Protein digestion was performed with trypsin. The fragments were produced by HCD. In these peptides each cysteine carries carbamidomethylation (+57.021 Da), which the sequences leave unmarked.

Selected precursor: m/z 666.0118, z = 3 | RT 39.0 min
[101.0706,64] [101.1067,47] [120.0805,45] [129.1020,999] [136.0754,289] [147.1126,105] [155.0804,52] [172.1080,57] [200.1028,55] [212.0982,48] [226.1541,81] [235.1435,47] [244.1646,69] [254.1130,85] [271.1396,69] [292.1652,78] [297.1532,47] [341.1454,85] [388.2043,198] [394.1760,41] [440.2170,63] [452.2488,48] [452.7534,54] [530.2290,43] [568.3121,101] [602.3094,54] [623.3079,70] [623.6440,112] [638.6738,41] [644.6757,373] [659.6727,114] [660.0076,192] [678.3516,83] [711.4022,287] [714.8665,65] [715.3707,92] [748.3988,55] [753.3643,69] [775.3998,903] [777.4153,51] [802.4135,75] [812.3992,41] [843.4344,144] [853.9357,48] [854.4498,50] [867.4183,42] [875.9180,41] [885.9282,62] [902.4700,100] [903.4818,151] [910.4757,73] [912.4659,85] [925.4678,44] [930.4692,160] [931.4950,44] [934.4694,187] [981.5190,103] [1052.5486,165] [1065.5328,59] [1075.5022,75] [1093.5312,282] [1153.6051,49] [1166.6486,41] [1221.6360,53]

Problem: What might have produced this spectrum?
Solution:
- KPDQVFQSYKPGEVM[Oxidation]VK (confidence 99%)

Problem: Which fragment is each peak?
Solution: imm(Q) = 101.07, a1 = 101.11, imm(F) = 120.08, y1-H2O = 129.10, imm(Y) = 136.08, y1 = 147.11, PG internal = 155.08, b2 = 226.15, YK internal = 292.17, PDQ internal = 341.15, y7++ = 388.20, PDQV internal = 440.22, y8++ = 452.25, y8++ 13C = 452.75, PGEVM[Oxidation] internal = 530.23, b5 = 568.31, b10-H2O++ = 602.31, prec-CH4SO+++ = 644.68, prec-H2O+++ = 660.01, y6 = 678.35, y7-CH4SO = 711.40, y12++ = 714.87, b6 = 715.37, y7 = 775.40, b14++ = 802.41, b7 = 843.43, y15-CH4SO++ = 853.94, b15-NH3++ = 867.42, b15++ = 875.92, y15++ = 885.93, a8 = 902.47, y8 = 903.48, b8-H2O = 912.47, b16++ = 925.47, b8 = 930.47, y16++ = 934.47, a9 = 1065.53, b9-H2O = 1075.50, b9 = 1093.53, y10 = 1153.61, b10 = 1221.64

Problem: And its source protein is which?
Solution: Ubiquitin carboxyl-terminal hydrolase 47 (USP47, Q96K76), residues 701 to 717.

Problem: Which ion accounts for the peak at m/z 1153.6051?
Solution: It is y10 at m/z 1153.6051: the last 10 residues (SYKPGEVMVK), charge 1+.

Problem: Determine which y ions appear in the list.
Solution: y1, y6, y7, y8, y10, y12, y15 and y16.

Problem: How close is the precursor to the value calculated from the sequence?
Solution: The error is 0.0 ppm relative to the theoretical m/z of 666.0118.